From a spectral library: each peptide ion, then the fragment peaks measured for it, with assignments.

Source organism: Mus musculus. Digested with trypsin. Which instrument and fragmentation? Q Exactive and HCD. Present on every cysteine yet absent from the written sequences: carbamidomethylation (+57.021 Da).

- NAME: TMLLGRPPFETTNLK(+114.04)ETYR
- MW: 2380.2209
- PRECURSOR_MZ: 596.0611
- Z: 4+
173.128 ... 0.11
175.119 ... 0.15 (y(1))
185.092 ... 0.04
199.180 ... 0.25 (int. LL-CO)
201.123 ... 0.20
205.100 ... 1.00 (a(2))
216.097 ... 0.05 (int. TN)
217.138 ... 0.05 (int. ML-CO)
223.109 ... 0.06
226.119 ... 0.03
227.175 ... 0.13 (int. LL)
229.118 ... 0.13
233.095 ... 0.68 (b(2))
236.647 ... 0.03
245.134 ... 0.03 (int. ML)
271.140 ... 0.04
327.213 ... 0.03 (int. LGR)
338.181 ... 0.04 (y(2))
346.179 ... 0.15 (b(3))
375.233 ... 0.04
377.196 ... 0.04
405.708 ... 0.05 (y(5) 2+)
439.228 ... 0.19 (y(3))
440.298 ... 0.11 (int. LLGR)
462.251 ... 0.17 (y(6) 2+)
472.286 ... 0.18
484.616 ... 0.03
494.219 ... 0.05
547.798 ... 0.04
550.261 ... 0.06 (y(4)-H2O)
568.273 ... 0.57 (y(4))
613.829 ... 0.05
641.346 ... 0.13
662.370 ... 0.04
663.376 ... 0.04
668.639 ... 0.04
679.038 ... 0.12
683.550 ... 0.04
684.348 ... 0.05
717.048 ... 0.05 (y(17) 3+)
731.663 ... 0.05
797.435 ... 0.10
810.410 ... 0.55 (y(5))
820.414 ... 0.04
855.425 ... 0.06 (y(13) 2+)
898.472 ... 0.04 (b(15)-H2O 2+)
905.463 ... 0.04
910.516 ... 0.13
911.503 ... 0.04
923.494 ... 0.21 (y(6))
953.475 ... 0.12 (y(15)-NH3 2+)
961.989 ... 0.25 (y(15) 2+)
966.441 ... 0.04
1000.490 ... 0.05
1011.555 ... 0.04
1018.526 ... 0.16 (y(16) 2+)
1019.545 ... 0.04
1020.501 ... 0.06 (y(7)-NH3)
1037.542 ... 0.26 (y(7))
1113.564 ... 0.05
1138.585 ... 0.11 (y(8))
1226.659 ... 0.06
1227.639 ... 0.04
How sure: 99%

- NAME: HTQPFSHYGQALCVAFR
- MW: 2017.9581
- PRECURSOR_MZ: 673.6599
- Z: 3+
146.063 ... 0.16
147.113 ... 0.58
173.129 ... 0.22
175.120 ... 0.26 (y(1))
191.085 ... 0.47
195.088 ... 0.20
201.070 ... 0.14
219.080 ... 0.66
223.108 ... 0.15
233.166 ... 0.14
235.119 ... 0.13
239.114 ... 0.51 (b(2))
242.187 ... 0.14
314.153 ... 0.65 (int. PFS-H2O)
332.162 ... 0.19 (int. PFS)
383.229 ... 0.50
400.257 ... 1.00
404.200 ... 0.19
409.190 ... 0.22 (b(7)-H2O 2+)
418.197 ... 0.27 (b(7) 2+)
442.517 ... 0.14
467.231 ... 0.13
519.239 ... 0.14 (b(9)-H2O 2+)
527.605 ... 0.52
528.241 ... 0.19 (b(9) 2+)
566.246 ... 0.15
594.648 ... 0.14
599.059 ... 0.17
616.986 ... 0.17
620.330 ... 0.19
629.767 ... 0.19
634.776 ... 0.15
635.302 ... 0.19 (y(5)-NH3)
637.991 ... 0.54
643.777 ... 0.28
652.320 ... 0.28 (y(5))
654.312 ... 0.22
661.319 ... 0.21 (y(11) 2+)
662.314 ... 0.19
665.841 ... 0.20
667.663 ... 0.15 (precursor-H2O 3+)
680.309 ... 0.15 (b(6)-H2O)
689.356 ... 0.20
698.330 ... 0.18 (b(6))
700.324 ... 0.23
717.372 ... 0.74
731.391 ... 0.17
731.507 ... 0.18
754.482 ... 0.16
758.907 ... 0.42
759.395 ... 0.21
765.395 ... 0.38 (y(6))
780.414 ... 0.16
790.903 ... 0.72
791.382 ... 0.46
826.898 ... 0.24 (y(14) 2+)
836.433 ... 0.26 (y(7))
854.948 ... 0.20
881.931 ... 0.21 (y(15)-H2O 2+)
882.916 ... 0.26
1006.511 ... 0.27
1007.495 ... 0.18
1021.533 ... 0.82 (y(9))
1184.589 ... 0.27 (y(10))
How sure: 99%

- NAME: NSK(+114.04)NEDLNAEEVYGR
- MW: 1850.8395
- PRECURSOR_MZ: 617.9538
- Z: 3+
129.066 ... 0.12
129.102 ... 0.12
130.700 ... 0.06
136.075 ... 0.12 (imm Y)
158.091 ... 0.07 (y(1)-NH3)
175.119 ... 0.06 (y(1))
232.140 ... 0.11 (y(2))
395.204 ... 0.37 (y(3))
444.218 ... 0.07 (b(3))
449.205 ... 0.07 (b(7)-H2O 2+)
494.273 ... 0.51 (y(4))
546.203 ... 0.07
569.542 ... 0.09
601.810 ... 0.07
602.308 ... 0.08
606.307 ... 1.00
606.558 ... 0.75
613.320 ... 0.20
623.313 ... 0.70 (y(5))
691.692 ... 0.08
712.050 ... 0.09
731.670 ... 0.10
732.971 ... 0.08
752.357 ... 0.38 (y(6))
823.393 ... 0.36 (y(7))
937.434 ... 0.26 (y(8))
How sure: 99%

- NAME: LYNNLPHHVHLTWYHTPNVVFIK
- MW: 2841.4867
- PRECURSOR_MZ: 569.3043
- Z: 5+
200.140 ... 0.14
201.098 ... 0.07 (int. NN-CO)
212.067 ... 0.16
212.103 ... 0.15 (int. PN)
229.093 ... 0.54 (int. NN)
233.092 ... 0.16
235.118 ... 0.31 (int. PH)
249.159 ... 1.00 (a(2))
260.196 ... 0.20 (y(2))
261.087 ... 0.10
277.156 ... 0.13 (b(2))
278.113 ... 0.41 (int. YN)
311.171 ... 0.17 (int. PNV)
342.178 ... 0.20 (int. NNL)
372.178 ... 0.11 (int. PHH)
375.130 ... 0.09
392.156 ... 0.21 (int. YNN)
407.266 ... 0.27 (y(3))
408.752 ... 0.32 (y(7) 2+)
410.238 ... 0.12 (int. PNVV)
505.242 ... 0.09 (b(4))
506.331 ... 0.14 (y(4))
518.802 ... 0.13 (y(9)-H2O 2+)
557.307 ... 0.15 (int. PNVVF)
600.831 ... 0.08 (y(10)-NH3 2+)
601.336 ... 0.12 (y(10)-NH3 2+ 13C)
605.403 ... 0.09 (y(5))
609.326 ... 0.08 (y(10) 2+)
634.086 ... 0.10
638.335 ... 0.11
654.825 ... 0.12
664.351 ... 0.09 (y(16) 3+)
678.849 ... 0.12
679.105 ... 0.09
683.348 ... 0.15
696.339 ... 0.08
704.042 ... 0.08
705.350 ... 0.14
710.045 ... 0.11 (y(17) 3+)
713.365 ... 0.10
719.451 ... 0.12 (y(6))
721.374 ... 0.08
736.393 ... 0.26
742.394 ... 0.44 (y(18) 3+)
752.901 ... 0.12 (y(12) 2+)
756.877 ... 0.09
811.400 ... 0.08
816.499 ... 0.86 (y(7))
818.106 ... 0.08 (y(20) 3+)
821.757 ... 0.12
856.120 ... 0.08 (y(21) 3+)
860.110 ... 0.10
877.969 ... 0.10 (y(14) 2+)
878.472 ... 0.13 (y(14) 2+ 13C)
909.966 ... 0.08
917.547 ... 0.28 (y(8))
927.497 ... 0.09 (y(15) 2+)
974.492 ... 0.08
987.028 ... 0.09 (y(16)-H2O 2+)
996.040 ... 0.19 (y(16) 2+)
1054.616 ... 0.13 (y(9))
1055.598 ... 0.09
1113.592 ... 0.11
1171.582 ... 0.10
How sure: 99%